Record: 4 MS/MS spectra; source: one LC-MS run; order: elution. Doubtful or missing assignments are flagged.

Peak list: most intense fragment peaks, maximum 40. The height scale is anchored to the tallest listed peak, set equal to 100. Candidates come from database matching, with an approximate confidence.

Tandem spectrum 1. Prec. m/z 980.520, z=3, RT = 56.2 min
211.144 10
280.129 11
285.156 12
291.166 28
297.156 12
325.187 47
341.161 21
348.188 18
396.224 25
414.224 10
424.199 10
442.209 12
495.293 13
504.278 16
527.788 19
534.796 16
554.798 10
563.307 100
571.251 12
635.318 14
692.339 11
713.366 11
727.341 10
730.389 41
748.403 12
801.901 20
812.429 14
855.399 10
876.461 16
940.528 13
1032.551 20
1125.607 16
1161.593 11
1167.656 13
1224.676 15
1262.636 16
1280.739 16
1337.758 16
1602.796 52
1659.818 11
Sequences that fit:
* (+57.02)-KQPATFPLNAVIPGWTEGVQLMNVGSK | 0.55
* K(+57.02)QPATFPLNAVIPGWTEGVQLMNVGSK | 0.20
Localization is not certain.
Marked peaks (first sequence): [(211.144, "internal-PL"), (285.156, "internal-NAV"), (291.166, "y3"), (297.156, "b2-NH3"), (325.187, "internal-PLN"), (341.161, "internal-PGW"), (396.224, "internal-PLNA"), (414.224, "b7++"), (442.209, "internal-PGWT"), (495.293, "internal-PLNAV"), (504.278, "y5"), (527.788, "b9++"), (554.798, "b10-NH3++"), (563.307, "b10++"), (571.251, "internal-PGWTE"), (635.318, "y6"), (713.366, "b6-NH3"), (730.389, "b6"), (748.403, "y7"), (801.901, "y15++"), (876.461, "y8"), (940.528, "b8"), (1032.551, "y10"), (1125.607, "b10"), (1161.593, "y11"), (1224.676, "b11"), (1262.636, "y12"), (1337.758, "b12"), (1602.796, "y15")]

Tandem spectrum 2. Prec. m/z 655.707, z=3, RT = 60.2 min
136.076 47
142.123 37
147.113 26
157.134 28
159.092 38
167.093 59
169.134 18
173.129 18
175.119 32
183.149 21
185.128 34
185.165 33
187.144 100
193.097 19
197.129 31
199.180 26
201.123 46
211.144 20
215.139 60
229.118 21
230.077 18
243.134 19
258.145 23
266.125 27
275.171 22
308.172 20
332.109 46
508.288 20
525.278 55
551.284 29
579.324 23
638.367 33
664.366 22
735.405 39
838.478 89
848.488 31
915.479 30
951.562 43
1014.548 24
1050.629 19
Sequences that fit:
* LTSDEIKQVISLIH(+57.02)AQL | 0.40
Marked peaks: [(187.144, "a2"), (197.129, "b2-H2O"), (215.139, "b2"), (243.134, "y2-NH3"), (332.109, "internal-SDE"), (508.288, "internal-SLIH(+57.02)"), (525.278, "y4"), (638.367, "y5"), (838.478, "y7"), (915.479, "b8"), (951.562, "y8"), (1014.548, "b9"), (1050.629, "y9")]

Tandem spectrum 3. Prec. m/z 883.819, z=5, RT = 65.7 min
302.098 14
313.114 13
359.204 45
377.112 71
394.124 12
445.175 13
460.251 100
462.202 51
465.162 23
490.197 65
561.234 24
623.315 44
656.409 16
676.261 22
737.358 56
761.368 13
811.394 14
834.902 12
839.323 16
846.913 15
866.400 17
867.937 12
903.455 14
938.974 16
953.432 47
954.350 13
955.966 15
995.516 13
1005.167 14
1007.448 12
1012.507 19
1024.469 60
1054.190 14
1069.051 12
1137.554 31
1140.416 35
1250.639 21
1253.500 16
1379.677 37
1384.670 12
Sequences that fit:
* DM(+15.99)NIADYDADLFAAIQEETVRQEEHIELIASENYTSPR selected as M+2 | 0.98
Formula: C189H290N50O70S; Taxon: Aliivibrio salmonicida
Marked peaks: [(302.098, "internal-DAD"), (313.114, "b3-CH4SO"), (359.204, "y3"), (377.112, "b3"), (394.124, "internal-DYD"), (460.251, "y4"), (462.202, "a4"), (465.162, "internal-ADYD"), (490.197, "b4"), (561.234, "b5"), (623.315, "y5"), (676.261, "b6"), (737.358, "y6"), (839.323, "b7"), (866.400, "y7"), (953.432, "y8"), (954.350, "b8"), (1005.167, "y26+++"), (1007.448, "y9-NH3"), (1024.469, "y9"), (1054.190, "y27+++"), (1137.554, "y10"), (1140.416, "b10"), (1250.639, "y11"), (1253.500, "b11"), (1379.677, "y12")]

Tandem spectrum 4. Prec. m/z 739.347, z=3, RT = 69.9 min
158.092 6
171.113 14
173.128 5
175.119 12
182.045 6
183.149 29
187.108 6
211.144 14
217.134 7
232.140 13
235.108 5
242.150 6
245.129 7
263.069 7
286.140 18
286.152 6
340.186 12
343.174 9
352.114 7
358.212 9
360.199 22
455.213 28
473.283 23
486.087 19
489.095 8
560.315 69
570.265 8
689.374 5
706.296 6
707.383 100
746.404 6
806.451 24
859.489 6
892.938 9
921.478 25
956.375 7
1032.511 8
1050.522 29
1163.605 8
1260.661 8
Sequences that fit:
* AVDM(+15.99)PFLLPIEDVFSIQGR with an iron(III) ion in place of three protons (+52.911 Da); the site is not settled | 0.90
Taxon: Aliivibrio salmonicida
Marked peaks: [(158.092, "y1-NH3"), (171.113, "b2"), (175.119, "y1"), (183.149, "internal-LP-CO"), (211.144, "internal-LP"), (217.134, "internal-PF-CO"), (232.140, "y2"), (235.108, "internal-FS"), (242.150, "internal-IQ"), (245.129, "internal-PF"), (340.186, "internal-PIE"), (343.174, "y3-NH3"), (358.212, "internal-PFL"), (360.199, "y3"), (455.213, "internal-PIED"), (473.283, "y4"), (486.087, "b4"), (560.315, "y5"), (689.374, "y6-H2O"), (707.383, "y6"), (806.451, "y7"), (921.478, "y8"), (956.375, "b8"), (1032.511, "y9-H2O"), (1050.522, "y9"), (1163.605, "y10"), (1260.661, "y11")]

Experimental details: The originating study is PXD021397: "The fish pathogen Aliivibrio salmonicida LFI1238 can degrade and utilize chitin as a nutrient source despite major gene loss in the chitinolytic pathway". In terms of species, the sample is from Aliivibrio salmonicida LFI1238. Experimental condition: strain: LFI1238; medium: minimal medium with 1% beta-chitin as sole carbon source; time: mid-exponential phase. Peptides were produced with trypsin as the protease. The spectra come from Q Exactive, and fragmentation was by HCD.